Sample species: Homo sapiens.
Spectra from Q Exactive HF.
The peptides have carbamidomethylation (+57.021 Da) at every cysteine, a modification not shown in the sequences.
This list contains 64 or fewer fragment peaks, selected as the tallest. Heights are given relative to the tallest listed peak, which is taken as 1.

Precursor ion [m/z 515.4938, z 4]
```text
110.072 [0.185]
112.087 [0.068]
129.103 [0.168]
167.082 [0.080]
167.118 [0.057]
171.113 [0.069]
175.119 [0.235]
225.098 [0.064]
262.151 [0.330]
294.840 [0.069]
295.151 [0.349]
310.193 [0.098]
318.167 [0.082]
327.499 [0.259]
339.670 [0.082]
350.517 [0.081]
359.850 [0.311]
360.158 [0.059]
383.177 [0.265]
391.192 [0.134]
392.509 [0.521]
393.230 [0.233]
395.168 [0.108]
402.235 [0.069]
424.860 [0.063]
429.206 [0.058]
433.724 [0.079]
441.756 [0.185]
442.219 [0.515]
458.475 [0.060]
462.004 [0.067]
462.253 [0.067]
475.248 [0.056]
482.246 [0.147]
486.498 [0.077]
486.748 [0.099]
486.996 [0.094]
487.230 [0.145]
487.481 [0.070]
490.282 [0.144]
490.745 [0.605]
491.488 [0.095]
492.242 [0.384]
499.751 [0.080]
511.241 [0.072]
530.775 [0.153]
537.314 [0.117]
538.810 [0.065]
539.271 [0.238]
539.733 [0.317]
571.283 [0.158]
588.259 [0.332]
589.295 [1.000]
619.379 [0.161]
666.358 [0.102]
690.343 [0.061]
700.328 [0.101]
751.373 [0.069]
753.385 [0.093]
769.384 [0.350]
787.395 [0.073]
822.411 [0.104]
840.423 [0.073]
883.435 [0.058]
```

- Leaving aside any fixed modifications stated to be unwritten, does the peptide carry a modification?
  Yes. What should be reported: phosphorylation on S5 and phosphorylation on S7.

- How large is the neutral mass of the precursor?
  The calculation (m/z − 1.00728) × 4 returns 2057.946 Da.

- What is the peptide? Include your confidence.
  1. KRKHS[Phospho]PS[Phospho]PPPPTPTESR (98%)

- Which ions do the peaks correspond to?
  110.072: imm(H), 112.087: imm(R-NH3), 175.119: y_1, 262.151: y_2, 295.151: y_5++, 310.193: b_5-H3PO4++, 360.158: b_8+++, 391.192: y_3, 392.509: b_9+++, 424.860: b_10+++, 433.724: y_8-H2O++, 442.219: b_7-H3PO4++, 482.246: y_9-H2O++, 490.745: b_8-H3PO4++, 492.242: y_4, 511.241: parent-NH3++++, 530.775: y_10-H2O++, 539.271: b_9-H3PO4++, 539.733: b_8++, 571.283: y_5-H2O, 588.259: b_9++, 589.295: y_5, 619.379: b_5-H3PO4, 690.343: y_6, 700.328: b_5-NH3, 769.384: y_7-H2O, 787.395: y_7, 883.435: b_7-H3PO4

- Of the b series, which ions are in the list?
  b8, b9 and b10.

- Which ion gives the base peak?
  m/z 589.295 corresponds to y_5, i.e. the last 5 residues (PTESR), charge 1+.